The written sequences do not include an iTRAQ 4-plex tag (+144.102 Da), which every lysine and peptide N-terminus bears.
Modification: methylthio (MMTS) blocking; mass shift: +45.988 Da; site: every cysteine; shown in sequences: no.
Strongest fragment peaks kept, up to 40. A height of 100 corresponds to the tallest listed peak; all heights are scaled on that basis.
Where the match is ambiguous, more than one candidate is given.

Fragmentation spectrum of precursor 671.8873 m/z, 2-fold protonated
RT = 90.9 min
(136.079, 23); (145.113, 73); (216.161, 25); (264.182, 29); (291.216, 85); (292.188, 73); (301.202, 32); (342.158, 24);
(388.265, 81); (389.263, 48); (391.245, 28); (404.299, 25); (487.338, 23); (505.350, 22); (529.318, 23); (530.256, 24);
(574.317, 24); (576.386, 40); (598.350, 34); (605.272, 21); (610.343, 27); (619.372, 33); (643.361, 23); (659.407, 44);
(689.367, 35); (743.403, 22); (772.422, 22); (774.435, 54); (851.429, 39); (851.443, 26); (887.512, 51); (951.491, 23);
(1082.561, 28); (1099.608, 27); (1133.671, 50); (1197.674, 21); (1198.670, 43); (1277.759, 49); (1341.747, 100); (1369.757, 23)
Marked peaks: y10 at 1099.608
Best hit: VQALEEAGIIR (60%); FVIDM(ox)ATLK selected as M+1 (20%)
Observed mass: 1341.760 Da

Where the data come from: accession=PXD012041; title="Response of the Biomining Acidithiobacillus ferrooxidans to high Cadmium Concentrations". This sample is of Acidithiobacillus ferrooxidans ATCC 53993 origin. Sample details: strain: ATCC 53993; material: cells; itraq mix: control (114), adapted to 100 mM CdSO4 (115), 60 min shock in 75 mM CdSO4 (116). Digestion of the proteins employed trypsin. Analysis was carried out on TripleTOF 5600.